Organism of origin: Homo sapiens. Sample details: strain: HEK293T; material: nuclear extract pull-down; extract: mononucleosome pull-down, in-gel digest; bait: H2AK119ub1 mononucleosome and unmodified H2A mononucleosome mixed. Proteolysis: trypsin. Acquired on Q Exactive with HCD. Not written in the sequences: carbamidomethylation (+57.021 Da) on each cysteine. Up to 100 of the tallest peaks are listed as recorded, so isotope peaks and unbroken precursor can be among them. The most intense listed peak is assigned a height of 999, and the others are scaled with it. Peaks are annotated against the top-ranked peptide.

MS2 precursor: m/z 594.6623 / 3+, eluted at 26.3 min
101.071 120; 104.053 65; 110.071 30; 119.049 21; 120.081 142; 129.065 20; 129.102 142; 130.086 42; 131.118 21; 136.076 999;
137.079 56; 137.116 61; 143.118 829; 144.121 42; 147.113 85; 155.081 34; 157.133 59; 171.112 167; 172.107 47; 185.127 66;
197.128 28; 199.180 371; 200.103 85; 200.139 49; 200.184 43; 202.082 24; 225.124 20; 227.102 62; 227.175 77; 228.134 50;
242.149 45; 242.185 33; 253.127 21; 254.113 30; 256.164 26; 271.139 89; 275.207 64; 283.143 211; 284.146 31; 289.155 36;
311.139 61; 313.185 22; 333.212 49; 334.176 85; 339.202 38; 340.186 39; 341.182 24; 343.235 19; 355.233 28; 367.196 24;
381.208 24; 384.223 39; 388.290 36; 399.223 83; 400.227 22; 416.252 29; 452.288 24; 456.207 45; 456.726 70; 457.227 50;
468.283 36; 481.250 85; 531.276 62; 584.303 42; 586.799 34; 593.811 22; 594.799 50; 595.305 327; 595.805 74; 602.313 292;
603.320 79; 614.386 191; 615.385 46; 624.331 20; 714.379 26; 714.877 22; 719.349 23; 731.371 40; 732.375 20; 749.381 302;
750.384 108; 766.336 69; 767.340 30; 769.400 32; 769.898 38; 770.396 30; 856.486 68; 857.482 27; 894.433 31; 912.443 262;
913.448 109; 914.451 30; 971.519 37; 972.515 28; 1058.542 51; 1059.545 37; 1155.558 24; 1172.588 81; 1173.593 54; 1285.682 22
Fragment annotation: y1 at 147.113 | y2 at 275.207 | y3 at 388.290 | y5 at 614.386 | y8 at 856.486 | y9 at 971.519 | y10 at 1058.542 | y11 at 1172.588 | y11(2+) at 586.799 | y12 at 1285.682 | y14(2+) at 714.379 | b2 at 227.175 | b3 at 355.233 | y1-H2O at 129.102 | y1-NH3 at 130.086 | y11-NH3 at 1155.558 | y15-H2O(2+) at 769.400 | y15-NH3(2+) at 769.898 | a2 at 199.180 | imm. Q at 101.071 | a2 iso1 at 200.184 | y5 iso1 at 615.385 | y14(2+) iso1 at 714.877 | y15-NH3(2+) iso1 at 770.396 | y8 iso1 at 857.482 | y9 iso1 at 972.515 | y10 iso1 at 1059.545 | y11 iso1 at 1173.593
Likeliest peptide: IIQAAINSDGGQPEIKK
Confidence in the match: firm
Alternatives: none in contention
PTMs: none | Chemical formula: C77H132N22O26 | Calculated monoisotopic mass: 1780.9683 Da | Precursor mass error: -1.8 ppm | Explained intensity: 23% | Backbone bonds with an ion: 11 of 16 | Protein match: Histone-lysine N-methyltransferase 2A (KMT2A, Q03164) | Position in protein: 1733-1749 | Order not shown by the fragments: G10-Q12, P13-E14